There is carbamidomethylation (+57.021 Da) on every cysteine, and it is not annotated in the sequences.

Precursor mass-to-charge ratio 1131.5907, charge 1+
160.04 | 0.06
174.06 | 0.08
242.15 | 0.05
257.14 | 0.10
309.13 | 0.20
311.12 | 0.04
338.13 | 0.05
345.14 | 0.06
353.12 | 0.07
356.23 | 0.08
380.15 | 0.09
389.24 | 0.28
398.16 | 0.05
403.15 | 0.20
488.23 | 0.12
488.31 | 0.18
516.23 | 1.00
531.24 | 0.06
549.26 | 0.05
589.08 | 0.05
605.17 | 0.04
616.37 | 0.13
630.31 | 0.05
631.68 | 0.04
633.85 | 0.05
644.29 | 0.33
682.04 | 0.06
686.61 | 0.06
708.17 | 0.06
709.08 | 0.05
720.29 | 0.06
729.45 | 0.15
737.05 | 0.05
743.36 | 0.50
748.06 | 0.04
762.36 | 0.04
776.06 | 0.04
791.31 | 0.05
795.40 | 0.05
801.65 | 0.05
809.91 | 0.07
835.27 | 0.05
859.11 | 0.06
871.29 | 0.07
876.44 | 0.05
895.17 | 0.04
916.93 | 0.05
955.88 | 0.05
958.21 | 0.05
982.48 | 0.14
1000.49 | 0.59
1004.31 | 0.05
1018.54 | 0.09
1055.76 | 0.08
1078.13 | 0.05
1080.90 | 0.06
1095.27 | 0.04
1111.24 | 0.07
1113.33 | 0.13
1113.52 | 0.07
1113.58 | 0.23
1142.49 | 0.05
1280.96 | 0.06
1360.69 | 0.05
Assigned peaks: {"389.24": "y3+ +KEL", "488.31": "y4+ +V", "616.37": "y5+ +Q", "729.45": "y6+ +I", "1018.54": "y9+ +SSD", "403.15": "b4+", "516.23": "b5+ +I", "644.29": "b6+ +Q", "743.36": "b7+ +V", "1000.49": "b9+ +KE", "982.48": "b9-H2O+", "488.23": "a5+", "1113.58": "precursor-H2O+", "242.15": "int IQ", "356.23": "int QVK"}
Candidate: (ac)-ASSDIQVKEL, 99%
Precursor error: +1.3 ppm | Backbone bonds with an ion: 6 of 9 | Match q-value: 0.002 | Source protein: Stathmin (STMN1, P16949) | Observed mass: 1130.583 Da

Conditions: The sample originates from Homo sapiens. Undigested sample; no protease applied. Ion dissociation was performed by HCD.